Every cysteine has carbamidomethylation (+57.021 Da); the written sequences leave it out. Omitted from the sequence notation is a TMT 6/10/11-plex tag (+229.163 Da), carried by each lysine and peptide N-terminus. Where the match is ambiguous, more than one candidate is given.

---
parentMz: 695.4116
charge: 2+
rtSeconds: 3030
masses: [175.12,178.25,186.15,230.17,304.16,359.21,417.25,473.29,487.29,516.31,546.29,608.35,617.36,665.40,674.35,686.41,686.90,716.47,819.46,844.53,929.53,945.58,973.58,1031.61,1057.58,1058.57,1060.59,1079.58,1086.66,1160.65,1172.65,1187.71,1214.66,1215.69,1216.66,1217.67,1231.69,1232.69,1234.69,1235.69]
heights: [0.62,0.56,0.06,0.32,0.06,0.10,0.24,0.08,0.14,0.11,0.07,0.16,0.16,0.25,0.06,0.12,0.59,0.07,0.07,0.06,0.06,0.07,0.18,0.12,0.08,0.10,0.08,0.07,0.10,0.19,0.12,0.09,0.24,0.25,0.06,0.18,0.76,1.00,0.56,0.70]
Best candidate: EKQELER [99%]
Chemical formula: C54[13C]8H106N14[15N]2O19; Monoisotopic mass: 1388.8029 Da; Share of listed intensity explained: 36%; Backbone bonds with an ion: 6 of 6; Protein match: Ribonuclease Y (rny, Q24W62); Protein positions: 144-150; Organism: Desulfitobacterium hafniense; Observed mass: 1388.809 Da
Peak labels:
175.12 → y1
230.17 → tag ion
304.16 → y2
359.21 → b1
417.25 → y3
487.29 → b4^2+
516.31 → y6^2+
546.29 → y4
608.35 → b6^2+
674.35 → y5
686.41 → precursor-H2O^2+
686.90 → precursor-NH3^2+
716.47 → b2
844.53 → b3
945.58 → a4
973.58 → b4
1031.61 → y6
1086.66 → b5

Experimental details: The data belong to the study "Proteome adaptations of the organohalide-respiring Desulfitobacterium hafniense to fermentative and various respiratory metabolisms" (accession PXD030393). The material is from Desulfitobacterium hafniense DCB-2. The sample: strain: DCB-2; material: cells; extract: OFF-Gel peptide fraction; fraction: 01. Proteolysis: trypsin. Recorded with HCD fragmentation (instrument: Orbitrap Fusion Lumos).